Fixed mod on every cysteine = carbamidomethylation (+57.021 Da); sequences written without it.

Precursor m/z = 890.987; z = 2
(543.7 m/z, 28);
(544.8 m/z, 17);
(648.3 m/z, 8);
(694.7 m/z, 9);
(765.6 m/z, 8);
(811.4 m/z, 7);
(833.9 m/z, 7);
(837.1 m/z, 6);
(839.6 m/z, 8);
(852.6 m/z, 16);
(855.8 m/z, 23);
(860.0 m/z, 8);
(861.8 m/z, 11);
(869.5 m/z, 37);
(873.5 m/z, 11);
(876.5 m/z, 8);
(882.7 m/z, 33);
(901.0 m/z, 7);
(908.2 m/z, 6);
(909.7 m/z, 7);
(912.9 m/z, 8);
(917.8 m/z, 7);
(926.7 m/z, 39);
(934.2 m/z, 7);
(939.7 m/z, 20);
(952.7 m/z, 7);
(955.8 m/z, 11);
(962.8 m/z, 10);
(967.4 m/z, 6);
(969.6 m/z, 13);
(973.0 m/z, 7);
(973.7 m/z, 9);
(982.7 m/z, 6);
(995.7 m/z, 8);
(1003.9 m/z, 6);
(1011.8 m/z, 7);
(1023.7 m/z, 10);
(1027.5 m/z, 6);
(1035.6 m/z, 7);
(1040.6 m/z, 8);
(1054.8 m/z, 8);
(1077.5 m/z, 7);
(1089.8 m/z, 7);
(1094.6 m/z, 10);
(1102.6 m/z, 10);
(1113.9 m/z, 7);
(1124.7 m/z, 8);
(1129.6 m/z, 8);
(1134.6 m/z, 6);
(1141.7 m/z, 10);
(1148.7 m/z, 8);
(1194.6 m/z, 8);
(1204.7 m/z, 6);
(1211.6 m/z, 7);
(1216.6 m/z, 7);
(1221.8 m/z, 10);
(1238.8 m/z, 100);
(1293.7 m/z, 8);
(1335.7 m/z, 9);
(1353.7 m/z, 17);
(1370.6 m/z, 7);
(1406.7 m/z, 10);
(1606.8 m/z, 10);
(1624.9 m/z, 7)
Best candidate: AVTRDPSQPAAQALLSR (prob. 99%)
Formula: C75H129N25O25; Theoretical neutral mass: 1779.9591 Da; Explained intensity: 41%; Bond coverage: 12 of 16; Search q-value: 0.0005; Neutral mass: 1779.959 Da
Assigned peaks: y9 926.7, y10 1054.8, y11 1141.7, y12 1238.8, y13 1353.7, y16(2+) 855.8, b9 952.7, b10 1023.7, b11 1094.6, b13 1293.7, b14 1406.7, b16 1606.8, y8-H2O 811.4, y9-NH3 909.7, y11-NH3 1124.7, y12-NH3 1221.8, y13-H2O 1335.7, b11-NH3 1077.5, b12-H2O 1204.7, a10 995.7

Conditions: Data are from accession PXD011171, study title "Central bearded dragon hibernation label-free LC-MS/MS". Taxon: Pogona vitticeps. Digestion of the proteins employed trypsin. Acquisition was done on Orbitrap Fusion Lumos. MS2 resolution: low (0.5 m/z tolerance).